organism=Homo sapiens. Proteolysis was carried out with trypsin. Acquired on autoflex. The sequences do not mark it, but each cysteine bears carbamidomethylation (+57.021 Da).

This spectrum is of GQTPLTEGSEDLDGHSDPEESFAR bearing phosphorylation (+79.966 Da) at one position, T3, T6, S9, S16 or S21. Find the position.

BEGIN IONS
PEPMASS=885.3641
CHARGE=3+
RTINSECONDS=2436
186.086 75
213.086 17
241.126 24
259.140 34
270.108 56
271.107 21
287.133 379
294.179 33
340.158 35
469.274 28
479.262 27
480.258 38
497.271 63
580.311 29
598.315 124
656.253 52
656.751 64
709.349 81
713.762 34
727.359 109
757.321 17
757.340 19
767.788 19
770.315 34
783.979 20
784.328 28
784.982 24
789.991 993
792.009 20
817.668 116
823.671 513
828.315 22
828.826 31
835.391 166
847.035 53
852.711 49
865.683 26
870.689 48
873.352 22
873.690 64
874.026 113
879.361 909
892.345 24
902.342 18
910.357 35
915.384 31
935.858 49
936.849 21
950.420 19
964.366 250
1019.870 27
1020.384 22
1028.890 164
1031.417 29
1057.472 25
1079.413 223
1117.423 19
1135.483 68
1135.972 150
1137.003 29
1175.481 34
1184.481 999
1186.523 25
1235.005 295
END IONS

Assigned site S16: GQTPLTEGSEDLDGHS[Phospho]DPEESFAR. Compatible with y4 at 480.258, y7 at 835.391 and b17^2 at 910.357: S16. Not compatible: S21. The signal assigned to y11^2 at 656.253, y12^2 at 713.762 and y13^2 at 770.315 is compatible with S16 and not with S9. Looking at b6 at 598.315, y17^2 at 964.366 and y18^2 at 1028.890, the match is with S16, not with T6.

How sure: 99%
Matched peaks:
186.086 b2
213.086 internal-DP
259.140 a3
270.108 b3-NH3
287.133 b3
469.274 a5
479.262 b5-H2O
480.258 y4
497.271 b5
580.311 b6-H2O
598.315 b6
656.253 y11^2
656.751 y11^2 M+1
709.349 b7-H2O
713.762 y12^2
727.359 b7
770.315 y13^2
789.991 y21^3
823.671 y22^3
835.391 y7
852.711 parent-H3PO4^3
879.361 parent-H2O^3
892.345 y15^2
910.357 b17^2
915.384 y17-H3PO4^2
935.858 y16^2
950.420 y8
964.366 y17^2
1019.870 y18-H2O^2
1020.384 y18-NH3^2
1028.890 y18^2
1079.413 y19^2
1117.423 y9
1135.483 y21-H3PO4^2
1135.972 y20^2
1175.481 y21-H2O^2
1184.481 y21^2
1235.005 y22^2